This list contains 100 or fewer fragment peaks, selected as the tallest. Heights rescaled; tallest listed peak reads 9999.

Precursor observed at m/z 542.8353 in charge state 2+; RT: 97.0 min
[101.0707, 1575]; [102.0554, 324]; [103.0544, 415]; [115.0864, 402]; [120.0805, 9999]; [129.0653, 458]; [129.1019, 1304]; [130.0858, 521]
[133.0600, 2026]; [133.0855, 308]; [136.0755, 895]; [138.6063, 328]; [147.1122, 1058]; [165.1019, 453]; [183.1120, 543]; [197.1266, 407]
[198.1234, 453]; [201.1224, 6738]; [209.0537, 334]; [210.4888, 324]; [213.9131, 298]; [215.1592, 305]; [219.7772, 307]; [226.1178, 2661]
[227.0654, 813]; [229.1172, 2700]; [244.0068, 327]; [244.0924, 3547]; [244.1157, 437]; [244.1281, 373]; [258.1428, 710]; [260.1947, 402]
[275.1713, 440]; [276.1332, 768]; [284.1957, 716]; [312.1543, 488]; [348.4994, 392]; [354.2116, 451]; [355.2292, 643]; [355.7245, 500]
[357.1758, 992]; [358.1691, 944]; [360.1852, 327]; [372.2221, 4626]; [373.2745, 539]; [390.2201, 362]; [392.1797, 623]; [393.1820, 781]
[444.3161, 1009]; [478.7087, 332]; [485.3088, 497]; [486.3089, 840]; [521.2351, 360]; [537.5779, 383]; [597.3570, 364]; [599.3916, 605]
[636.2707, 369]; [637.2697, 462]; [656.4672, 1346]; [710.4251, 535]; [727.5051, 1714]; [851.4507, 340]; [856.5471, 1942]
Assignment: DLEALVALIK
Estimated confidence: 99%
Also possible: -
PTMs: none
Elemental formula: C50H89N11O15
Matched intensity: 31%
Precursor neutral mass: 1083.656 Da
Order not fixed by the main ion series: D1-L2, L5-V6, A7-L8
Fragment ions:
y1	147.11
y2	260.19
y4	444.32
y6	656.47
y7	727.51
y8	856.55
b2	229.12
y1-H2O	129.10
y1-NH3	130.09
a2	201.12
int ALV	284.20
int ALVA	355.23
imm(E)	102.06

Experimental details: Organism: Marchantia polymorpha. The sample: run type: fraction series; material: thallus with rhizoids; pooled conditions: Tak-1, Tak-2, Mpfer-1, Mpmri-1; extract: strong cation exchange fractionation; fraction: SCX fraction 6. Proteins were subjected to digestion with trypsin. The mass spectrometer used was Q Exactive Plus, with HCD as the fragmentation method.